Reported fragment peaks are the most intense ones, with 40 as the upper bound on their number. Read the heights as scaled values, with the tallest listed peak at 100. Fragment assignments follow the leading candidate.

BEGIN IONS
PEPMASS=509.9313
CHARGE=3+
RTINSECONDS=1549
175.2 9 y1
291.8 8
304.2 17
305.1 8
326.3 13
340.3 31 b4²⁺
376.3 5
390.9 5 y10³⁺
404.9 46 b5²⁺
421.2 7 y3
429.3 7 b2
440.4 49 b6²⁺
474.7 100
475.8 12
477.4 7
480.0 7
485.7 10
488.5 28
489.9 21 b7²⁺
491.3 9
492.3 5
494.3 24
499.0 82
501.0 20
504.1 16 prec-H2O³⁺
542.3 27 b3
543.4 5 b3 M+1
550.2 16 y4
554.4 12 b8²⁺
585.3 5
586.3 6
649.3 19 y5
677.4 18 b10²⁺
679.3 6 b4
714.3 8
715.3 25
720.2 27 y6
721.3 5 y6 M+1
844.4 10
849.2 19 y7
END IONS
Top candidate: (tmt)-QALHEAVEMDR
Conf.: secure
Modifications: a TMT 6/10/11-plex tag on the N-terminus
Chemical formula: C61[13C]4H107N18[15N]O21S
Mass error: +0.4 ppm
Intensity explained: 46%
Backbone bonds with an ion: 9 of 10
Organism: Homo sapiens
Residues the ladder does not order: M9-D10

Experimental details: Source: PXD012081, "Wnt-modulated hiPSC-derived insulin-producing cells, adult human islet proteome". Species of origin: Homo sapiens. Sample conditions: run type: fraction series; material: hiPSC-derived pancreatic endocrine cells and adult pancreatic islets (mixed in TMT pool); extract: basic pH reversed-phase peptide fraction. The protease used was trypsin. Spectra were acquired by CID fragmentation; the instrument was Orbitrap Fusion. MS2 resolution: low (0.5 m/z tolerance).